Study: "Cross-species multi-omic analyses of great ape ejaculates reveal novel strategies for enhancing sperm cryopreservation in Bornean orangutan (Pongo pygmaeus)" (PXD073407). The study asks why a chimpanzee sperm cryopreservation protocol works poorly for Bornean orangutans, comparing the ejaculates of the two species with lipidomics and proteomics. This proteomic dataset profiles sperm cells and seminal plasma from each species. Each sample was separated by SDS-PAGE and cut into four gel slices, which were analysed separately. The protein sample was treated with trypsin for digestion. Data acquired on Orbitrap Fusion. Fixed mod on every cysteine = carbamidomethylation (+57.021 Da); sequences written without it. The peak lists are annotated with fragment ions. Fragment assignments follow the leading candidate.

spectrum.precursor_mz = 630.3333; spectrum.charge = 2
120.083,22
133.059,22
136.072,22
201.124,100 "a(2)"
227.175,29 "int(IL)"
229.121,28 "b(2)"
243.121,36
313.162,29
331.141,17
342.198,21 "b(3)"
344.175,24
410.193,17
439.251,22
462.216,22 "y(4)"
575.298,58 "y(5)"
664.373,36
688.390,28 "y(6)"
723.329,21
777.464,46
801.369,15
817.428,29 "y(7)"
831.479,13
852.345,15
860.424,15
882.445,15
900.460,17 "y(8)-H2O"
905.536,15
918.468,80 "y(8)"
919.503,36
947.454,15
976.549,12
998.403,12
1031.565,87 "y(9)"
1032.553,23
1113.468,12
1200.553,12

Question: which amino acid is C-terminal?
Lysine, written K.

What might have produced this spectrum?
* DILTELLEEGK	99%